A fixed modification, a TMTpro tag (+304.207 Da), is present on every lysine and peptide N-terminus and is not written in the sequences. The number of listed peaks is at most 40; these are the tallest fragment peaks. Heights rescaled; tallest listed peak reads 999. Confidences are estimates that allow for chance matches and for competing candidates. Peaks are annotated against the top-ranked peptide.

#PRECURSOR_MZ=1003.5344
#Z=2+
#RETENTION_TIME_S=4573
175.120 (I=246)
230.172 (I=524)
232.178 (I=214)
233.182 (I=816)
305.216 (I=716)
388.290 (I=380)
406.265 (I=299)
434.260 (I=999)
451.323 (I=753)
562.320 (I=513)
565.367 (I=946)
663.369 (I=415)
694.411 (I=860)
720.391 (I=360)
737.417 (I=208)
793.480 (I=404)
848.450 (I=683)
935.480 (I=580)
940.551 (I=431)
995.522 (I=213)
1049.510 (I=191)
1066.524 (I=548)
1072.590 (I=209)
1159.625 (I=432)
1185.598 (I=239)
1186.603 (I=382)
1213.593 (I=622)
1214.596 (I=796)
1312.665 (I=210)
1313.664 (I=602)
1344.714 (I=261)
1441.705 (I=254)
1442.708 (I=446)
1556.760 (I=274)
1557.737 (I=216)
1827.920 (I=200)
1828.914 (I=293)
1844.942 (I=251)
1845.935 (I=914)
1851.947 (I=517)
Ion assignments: 451.323: y1 | 565.367: y2 | 694.411: y3 | 793.480: y4 | 940.551: y5 | 434.260: b1 | 562.320: b2 | 663.369: b3 | 720.391: b4 | 848.450: b5 | 935.480: b6 | 1066.524: b7 | 1213.593: b8 | 1312.665: b9 | 1441.705: b10 | 406.265: a1 | 1185.598: a8 | 305.216: tag ion | 1214.596: b8 M+1
Peptide: EQTGQSMFVENK, probability 99%
Mass error: +5.3 ppm
Matched intensity: 58%
Backbone bonds with an ion: 11 of 11
Protein: G-protein coupled receptor family C group 5 member C (Gprc5c, Q8K3J9)

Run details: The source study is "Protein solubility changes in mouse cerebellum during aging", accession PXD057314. The sample under study is from Mus musculus. The sample: run type: fraction series; material: cerebellum; fraction: 64. Enzymatic digestion was performed using trypsin. Mass spectrometer Orbitrap Exploris 480, fragmentation HCD.